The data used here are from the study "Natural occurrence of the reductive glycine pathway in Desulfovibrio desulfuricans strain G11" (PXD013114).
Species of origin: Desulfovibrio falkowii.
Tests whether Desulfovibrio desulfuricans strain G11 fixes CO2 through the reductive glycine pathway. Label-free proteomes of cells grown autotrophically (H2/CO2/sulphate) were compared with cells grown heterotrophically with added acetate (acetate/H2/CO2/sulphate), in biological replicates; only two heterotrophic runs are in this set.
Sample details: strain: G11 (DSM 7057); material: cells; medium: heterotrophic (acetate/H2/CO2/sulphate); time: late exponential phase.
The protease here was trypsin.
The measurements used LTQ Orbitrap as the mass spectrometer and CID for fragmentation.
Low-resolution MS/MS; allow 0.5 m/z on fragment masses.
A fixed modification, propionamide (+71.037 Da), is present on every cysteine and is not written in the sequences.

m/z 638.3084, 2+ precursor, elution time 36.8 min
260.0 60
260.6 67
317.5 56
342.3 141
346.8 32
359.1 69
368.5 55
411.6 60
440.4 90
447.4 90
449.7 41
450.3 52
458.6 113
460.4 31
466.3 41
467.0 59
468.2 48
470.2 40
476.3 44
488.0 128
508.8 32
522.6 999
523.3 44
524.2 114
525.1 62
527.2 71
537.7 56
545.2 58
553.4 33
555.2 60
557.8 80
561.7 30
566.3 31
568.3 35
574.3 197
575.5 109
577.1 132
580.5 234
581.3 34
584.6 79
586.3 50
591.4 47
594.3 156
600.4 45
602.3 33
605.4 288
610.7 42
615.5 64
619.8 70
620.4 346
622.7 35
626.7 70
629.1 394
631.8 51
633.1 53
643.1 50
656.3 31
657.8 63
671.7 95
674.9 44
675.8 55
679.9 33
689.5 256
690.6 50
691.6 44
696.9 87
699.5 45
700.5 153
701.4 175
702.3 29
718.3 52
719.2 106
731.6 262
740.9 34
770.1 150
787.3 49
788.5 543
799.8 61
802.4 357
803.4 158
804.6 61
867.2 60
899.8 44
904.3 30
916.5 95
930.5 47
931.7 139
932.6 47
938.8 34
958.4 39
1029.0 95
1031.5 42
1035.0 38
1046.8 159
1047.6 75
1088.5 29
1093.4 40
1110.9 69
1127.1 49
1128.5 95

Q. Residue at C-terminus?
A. K (lysine).

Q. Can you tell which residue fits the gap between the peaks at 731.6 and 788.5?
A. A gap of 56.9 fits glycine (G), residue mass 57.0.

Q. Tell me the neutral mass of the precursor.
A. From (m/z − 1.00728) × 2 we get 1274.602 Da.

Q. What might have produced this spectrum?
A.
1) EVMQGPGTESLK (strong)

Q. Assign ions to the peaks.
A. {"458.6": "y9^2", "470.2": "b4-H2O", "476.3": "y4", "488.0": "b4", "524.2": "y10^2", "527.2": "b5-H2O", "545.2": "b5", "577.1": "y5", "629.1": "precursor-H2O^2", "731.6": "y7", "788.5": "y8", "916.5": "y9", "1128.5": "y11-H2O"}